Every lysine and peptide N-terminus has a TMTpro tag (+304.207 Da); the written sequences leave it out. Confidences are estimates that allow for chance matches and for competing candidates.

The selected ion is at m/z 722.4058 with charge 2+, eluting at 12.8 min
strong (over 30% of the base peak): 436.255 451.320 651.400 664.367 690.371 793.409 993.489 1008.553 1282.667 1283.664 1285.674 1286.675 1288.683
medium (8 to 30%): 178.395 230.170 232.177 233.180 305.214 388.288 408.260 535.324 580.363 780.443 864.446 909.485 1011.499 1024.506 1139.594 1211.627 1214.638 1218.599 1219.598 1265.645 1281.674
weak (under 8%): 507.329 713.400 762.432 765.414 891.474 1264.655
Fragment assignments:
m/z 451.320: y1 +K
m/z 580.363: y2 +E
m/z 651.400: y3 +A
m/z 780.443: y4 +E
m/z 909.485: y5 +E
m/z 1008.553: y6 +V
m/z 436.255: b1 +M
m/z 535.324: b2 +V
m/z 664.367: b3 +E
m/z 793.409: b4 +E
m/z 864.446: b5 +A
m/z 993.489: b6 +E
m/z 762.432: y4-H2O
m/z 891.474: y5-H2O
m/z 408.260: a1
m/z 507.329: a2
m/z 765.414: a4
m/z 713.400: prec-H2O^2+
m/z 305.214: intact tag
Top hit: MVEEAEK
Estimated confidence: 99%
Modified residues: only the fixed ones | Precursor error: +2.4 ppm | Backbone bonds with an ion: 6 of 6 | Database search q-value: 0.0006 | From protein: Endoplasmic reticulum chaperone BiP (KAR2, P16474) | Measured neutral mass: 1442.797 Da | Order not fixed by the main ion series: none

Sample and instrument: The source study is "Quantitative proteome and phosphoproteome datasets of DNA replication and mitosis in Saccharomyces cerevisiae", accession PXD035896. The sample was sourced from Saccharomyces cerevisiae. Recorded for this sample: strain: W303; material: cells; genotype: wild type; medium: YEPD (yeast extract, peptone, glucose); method: TMT isobaric labelling. The peptides result from digestion with trypsin. Peptides were fragmented with HCD.